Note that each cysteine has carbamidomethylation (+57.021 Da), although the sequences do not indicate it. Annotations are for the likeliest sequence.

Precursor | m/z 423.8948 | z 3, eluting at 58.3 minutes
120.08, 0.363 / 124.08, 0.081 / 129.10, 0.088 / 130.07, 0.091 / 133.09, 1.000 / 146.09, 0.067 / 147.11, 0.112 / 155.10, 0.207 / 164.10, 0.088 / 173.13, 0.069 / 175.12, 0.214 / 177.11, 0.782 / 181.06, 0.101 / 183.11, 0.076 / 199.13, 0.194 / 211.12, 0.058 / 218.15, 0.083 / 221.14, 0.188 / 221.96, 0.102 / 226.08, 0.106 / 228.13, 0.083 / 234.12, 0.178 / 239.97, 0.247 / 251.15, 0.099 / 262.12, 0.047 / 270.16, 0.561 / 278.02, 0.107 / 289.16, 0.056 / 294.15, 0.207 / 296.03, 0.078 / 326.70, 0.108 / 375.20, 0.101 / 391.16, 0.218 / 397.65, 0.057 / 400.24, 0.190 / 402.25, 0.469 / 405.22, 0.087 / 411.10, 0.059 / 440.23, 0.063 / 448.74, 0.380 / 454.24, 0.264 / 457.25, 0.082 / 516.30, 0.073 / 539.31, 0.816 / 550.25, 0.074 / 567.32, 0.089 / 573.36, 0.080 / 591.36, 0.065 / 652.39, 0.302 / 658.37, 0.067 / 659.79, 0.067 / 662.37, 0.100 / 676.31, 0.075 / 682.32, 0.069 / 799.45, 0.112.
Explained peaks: 539.31 = y4, 270.16 = y4++, 402.25 = y3, 448.74 = y7-NH3++, 120.08 = imm F, 652.39 = y5, 175.12 = y1, 400.24 = y6++, 799.45 = y6, 326.70 = y5++, 226.08 = b2-H2O, 375.20 = int LNF, 457.25 = y7++, 289.16 = y2
Likeliest peptide: ENLNFLHLNR
Estimated confidence: 99%
Calculated mass: 1268.6626 Da
Explained intensity: 39%
Species: Mus musculus

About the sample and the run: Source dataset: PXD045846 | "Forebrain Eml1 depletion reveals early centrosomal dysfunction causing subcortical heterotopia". The biological source of the sample is Mus musculus. The digestion used trypsin. The mass spectrometer used was Q Exactive, with HCD as the fragmentation method.